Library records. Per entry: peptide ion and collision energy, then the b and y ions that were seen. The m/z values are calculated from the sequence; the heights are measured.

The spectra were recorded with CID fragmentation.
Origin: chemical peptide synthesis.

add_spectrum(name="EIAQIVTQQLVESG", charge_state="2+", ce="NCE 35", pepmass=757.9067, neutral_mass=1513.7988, moz=[243.134, 292.114, 314.171, 391.182, 442.230, 504.266, 555.314, 632.325, 654.382, 861.431, 883.488, 960.500, 1011.547, 1073.584, 1124.631, 1201.642, 1223.699, 1272.679, 1352.742, 1385.763], y=[2, 8, 3, 6, 7, 5, 21, 14, 100, 78, 15, 20, 12, 7, 18, 3, 42, 4, 8, 1], label=["b2", "y3", "b3", "y4", "b4", "y5", "b5", "y6", "b6", "y8", "b8", "y9", "b9", "y10", "b10", "y11", "b11", "y12", "b12", "y13"])

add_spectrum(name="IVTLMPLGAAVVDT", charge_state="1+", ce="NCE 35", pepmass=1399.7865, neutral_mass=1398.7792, moz=[427.292, 504.266, 558.332, 575.304, 632.325, 655.385, 745.409, 768.469, 825.490, 842.462, 896.527, 967.565, 973.502, 1066.633, 1086.586, 1165.701, 1187.634, 1280.728, 1286.702], y=[1, 1, 3, 1, 1, 2, 1, 8, 6, 76, 19, 38, 19, 100, 5, 82, 10, 65, 1], label=["b4", "y5", "b5", "y6", "y7", "b6", "y8", "b7", "b8", "y9", "b9", "b10", "y10", "b11", "y11", "b12", "y12", "b13", "y13"])

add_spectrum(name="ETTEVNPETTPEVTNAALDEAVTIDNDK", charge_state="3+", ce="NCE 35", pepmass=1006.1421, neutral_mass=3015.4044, moz=[353.174, 376.183, 438.227, 461.188, 491.210, 560.256, 560.262, 604.294, 616.804, 652.322, 674.299, 687.841, 705.341, 744.862, 771.352, 795.386, 804.410, 844.921, 875.447, 900.395, 957.968, 1001.442, 1059.016, 1102.490, 1119.516, 1123.537, 1229.085, 1232.600, 1278.619, 1303.638, 1343.141, 1374.675, 1393.664, 1427.654, 1488.718, 1528.701, 1589.765, 1688.834, 1713.781, 1897.903], y=[1, 12, 2, 3, 48, 5, 5, 30, 21, 2, 14, 3, 100, 7, 4, 9, 52, 8, 57, 29, 15, 2, 5, 8, 53, 8, 5, 35, 6, 46, 4, 3, 1, 3, 3, 4, 1, 1, 1, 2], label=["y6++", "y3", "y8++", "b4", "y4", "b5", "y10++", "y5", "y11++", "y12++", "b6", "y13++", "y6", "y14++", "b7", "y15++", "y7", "y16++", "y8", "b8", "y18++", "b9", "y20++", "b10", "y10", "y21++", "y23++", "y11", "y24++", "y12", "y25++", "y13", "y26++", "b13", "y14", "b14", "y15", "y16", "b16", "b18"])

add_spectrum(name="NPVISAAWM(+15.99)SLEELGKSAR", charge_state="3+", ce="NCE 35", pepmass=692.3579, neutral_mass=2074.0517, moz=[212.103, 231.145, 246.156, 311.171, 316.198, 333.188, 424.255, 445.241, 461.283, 511.287, 518.305, 545.299, 582.325, 618.816, 631.389, 653.362, 711.856, 747.375, 760.431, 782.893, 826.409, 839.441, 871.943, 889.474, 915.459, 932.485, 950.977, 981.012, 986.476, 1002.558, 1073.508, 1089.590, 1186.593, 1236.625, 1557.762], y=[4, 1, 1, 14, 2, 1, 8, 4, 2, 3, 3, 6, 4, 15, 48, 14, 16, 25, 5, 32, 100, 4, 2, 9, 12, 40, 3, 3, 11, 3, 1, 2, 1, 1, 1], label=["b2", "y4++", "y2", "b3", "y6++", "y3", "b4", "y8++", "y4", "b5", "y5", "y10++", "b6", "y11++", "y6", "b7", "y12++", "y13++", "y7", "y14++", "y15++", "b8", "b16++", "y8", "b17++", "y17++", "b18++", "y18++", "b9", "y9", "b10", "y10", "b11", "y11", "b14"])

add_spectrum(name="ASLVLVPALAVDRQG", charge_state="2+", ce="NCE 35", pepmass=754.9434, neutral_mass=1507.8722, moz=[272.160, 360.199, 371.229, 415.230, 463.756, 475.226, 484.313, 513.291, 574.294, 583.381, 619.367, 645.331, 653.398, 675.909, 680.434, 717.427, 719.425, 829.453, 864.555, 926.505, 935.592, 1025.574, 1034.661, 1138.658, 1149.688, 1237.726, 1305.789], y=[1, 2, 3, 1, 1, 4, 11, 1, 4, 38, 1, 7, 2, 1, 1, 9, 1, 1, 5, 100, 3, 17, 2, 10, 1, 1, 5], label=["b3", "y3", "b4", "y8++", "y9++", "y4", "b5", "y10++", "y5", "b6", "y12++", "y6", "b13++", "y13++", "b7", "b14++", "y14++", "y8", "b9", "y9", "b10", "y10", "b11", "y11", "b12", "y12", "b13"])

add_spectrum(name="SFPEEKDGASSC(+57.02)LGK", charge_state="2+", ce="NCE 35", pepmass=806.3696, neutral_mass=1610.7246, moz=[235.108, 317.218, 332.160, 390.189, 417.187, 445.698, 461.203, 477.249, 481.217, 511.750, 564.281, 568.249, 576.272, 590.246, 640.793, 648.264, 651.313, 689.319, 704.806, 718.341, 722.350, 733.317, 762.854, 779.372, 833.368, 890.389, 894.399, 961.426, 1022.494, 1048.458, 1135.490, 1151.536, 1280.579, 1295.521, 1377.631, 1408.605, 1465.626], y=[1, 1, 1, 1, 1, 1, 1, 1, 1, 1, 2, 1, 3, 1, 1, 1, 5, 100, 1, 1, 1, 1, 5, 11, 4, 1, 9, 2, 6, 1, 1, 5, 1, 1, 5, 1, 1], label=["b2", "y3", "b3", "y8++", "b7++", "b8++", "b4", "y4", "b9++", "y10++", "y5", "b11++", "y11++", "b5", "y12++", "b12++", "y6", "y13++", "b13++", "b6", "y7", "b14++", "y14++", "y8", "b7", "b8", "y9", "b9", "y10", "b10", "b11", "y11", "y12", "b12", "y13", "b13", "b14"])

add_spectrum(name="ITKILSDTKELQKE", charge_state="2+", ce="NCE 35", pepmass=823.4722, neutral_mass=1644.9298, moz=[276.155, 343.234, 386.234, 404.214, 436.758, 438.245, 456.318, 517.298, 539.275, 565.327, 569.402, 621.869, 646.341, 652.359, 656.434, 685.898, 716.406, 749.946, 766.930, 771.461, 774.436, 872.509, 875.483, 990.510, 1000.604, 1077.542, 1129.646, 1190.626, 1242.730, 1303.710, 1370.789, 1431.805, 1532.853], y=[11, 8, 4, 3, 1, 18, 34, 8, 1, 1, 21, 3, 13, 5, 8, 17, 45, 100, 22, 30, 11, 6, 47, 22, 15, 66, 13, 68, 24, 29, 38, 3, 1], label=["y2", "b3", "b7++", "y3", "b8++", "y7++", "b4", "y4", "y9++", "b10++", "b5", "b11++", "y5", "y11++", "b6", "b12++", "y12++", "b13++", "y13++", "b7", "y6", "b8", "y7", "y8", "b9", "y9", "b10", "y10", "b11", "y11", "b12", "y12", "y13"])